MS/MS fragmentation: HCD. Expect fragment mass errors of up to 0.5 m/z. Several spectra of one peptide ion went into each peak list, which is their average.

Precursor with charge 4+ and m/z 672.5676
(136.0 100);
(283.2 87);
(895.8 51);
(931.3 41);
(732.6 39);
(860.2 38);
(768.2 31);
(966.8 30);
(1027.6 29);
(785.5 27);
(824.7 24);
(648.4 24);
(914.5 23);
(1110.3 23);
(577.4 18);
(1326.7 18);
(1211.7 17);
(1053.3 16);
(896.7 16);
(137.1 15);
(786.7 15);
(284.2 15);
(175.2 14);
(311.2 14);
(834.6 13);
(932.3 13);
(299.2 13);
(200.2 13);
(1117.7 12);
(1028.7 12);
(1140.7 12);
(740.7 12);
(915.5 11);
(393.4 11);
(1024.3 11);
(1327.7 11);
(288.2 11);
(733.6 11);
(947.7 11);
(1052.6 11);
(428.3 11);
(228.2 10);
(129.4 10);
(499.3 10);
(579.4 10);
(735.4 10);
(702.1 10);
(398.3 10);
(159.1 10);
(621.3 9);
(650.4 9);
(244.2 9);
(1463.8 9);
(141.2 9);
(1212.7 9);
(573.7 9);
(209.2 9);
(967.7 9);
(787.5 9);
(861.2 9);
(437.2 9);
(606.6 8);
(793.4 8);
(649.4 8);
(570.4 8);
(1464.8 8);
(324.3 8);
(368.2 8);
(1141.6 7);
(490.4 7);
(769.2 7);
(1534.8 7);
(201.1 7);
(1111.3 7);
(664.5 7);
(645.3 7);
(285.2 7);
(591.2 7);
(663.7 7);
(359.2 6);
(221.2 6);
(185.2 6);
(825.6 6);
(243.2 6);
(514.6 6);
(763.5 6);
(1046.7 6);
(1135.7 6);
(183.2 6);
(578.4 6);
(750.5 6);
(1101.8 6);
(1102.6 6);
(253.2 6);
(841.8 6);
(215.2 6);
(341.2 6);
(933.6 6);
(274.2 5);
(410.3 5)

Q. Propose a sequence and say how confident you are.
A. FYGTDGDAAAALAHDAILEHASWER, secure

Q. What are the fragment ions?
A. {"imm Y": 136.0, "a2": 283.2, "y16^2": 895.8, "y17^2": 931.3, "y12^2": 732.6, "y15^2": 860.2, "y13^2": 768.2, "y18^2": 966.8, "y8": 1027.6, "y6": 785.5, "y14^2": 824.7, "y5": 648.4, "y7": 914.5, "y21^2": 1110.3, "y4": 577.4, "y11": 1326.7, "y10": 1211.7, "y6 M+1": 786.7, "y1": 175.2, "b2": 311.2, "y8 M+1": 1028.7, "y9": 1140.7, "y21^3": 740.7, "y7 M+1": 915.5, "y6^2": 393.4, "y19^2": 1024.3, "y11 M+1": 1327.7, "y20^2": 1052.6, "y20^3": 702.1, "imm W": 159.1, "y17^3": 621.3, "y12": 1463.8, "y10 M+1": 1212.7, "y10^2": 606.6, "y23^3": 793.4, "y5 M+1": 649.4, "y12 M+1": 1464.8, "b3": 368.2, "y9 M+1": 1141.6, "y3": 490.4, "y13": 1534.8, "b12-H2O": 1135.7, "y4 M+1": 578.4}

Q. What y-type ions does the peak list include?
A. y1, y3, y4, y5, y6, y7, y8, y9, y10, y11, y12, y13, y14, y15, y16, y17, y18, y19, y20, y21 and y23.

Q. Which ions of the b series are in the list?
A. b2 and b3.